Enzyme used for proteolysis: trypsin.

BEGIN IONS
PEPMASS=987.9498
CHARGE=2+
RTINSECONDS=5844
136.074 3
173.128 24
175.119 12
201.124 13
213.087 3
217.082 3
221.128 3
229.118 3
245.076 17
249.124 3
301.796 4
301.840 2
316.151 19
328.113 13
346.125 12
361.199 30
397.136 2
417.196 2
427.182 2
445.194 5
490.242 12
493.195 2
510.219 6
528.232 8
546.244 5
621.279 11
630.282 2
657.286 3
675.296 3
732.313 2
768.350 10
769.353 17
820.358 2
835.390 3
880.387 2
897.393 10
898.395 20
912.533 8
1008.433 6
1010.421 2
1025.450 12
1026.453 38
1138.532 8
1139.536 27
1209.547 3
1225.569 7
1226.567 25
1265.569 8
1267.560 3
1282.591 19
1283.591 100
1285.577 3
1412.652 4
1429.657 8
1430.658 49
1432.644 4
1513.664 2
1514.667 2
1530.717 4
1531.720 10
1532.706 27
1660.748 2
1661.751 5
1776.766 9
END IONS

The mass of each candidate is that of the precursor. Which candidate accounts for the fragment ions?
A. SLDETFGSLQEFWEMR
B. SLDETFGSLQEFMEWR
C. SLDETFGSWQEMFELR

B.

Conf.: confident, 99%
Fragment ions:
- 175.119: y1 +R
- 361.199: y2 +W
- 490.242: y3 +E
- 621.279: y4 +M
- 768.350: y5 +F
- 897.393: y6 +E
- 1025.450: y7 +Q
- 1138.532: y8 +L
- 1225.569: y9 +S
- 1282.591: y10 +G
- 1429.657: y11 +F
- 1530.717: y12 +T
- 201.124: b2 +SL
- 316.151: b3 +D
- 445.194: b4 +E
- 546.244: b5 +T
- 1008.433: y7-NH3
- 1265.569: y10-NH3
- 427.182: b4-H2O
- 528.232: b5-H2O
- 675.296: b6-H2O
- 173.128: a2
- 417.196: a4
- 328.113: int DET-H2O
- 346.125: int DET
- 493.195: int DETF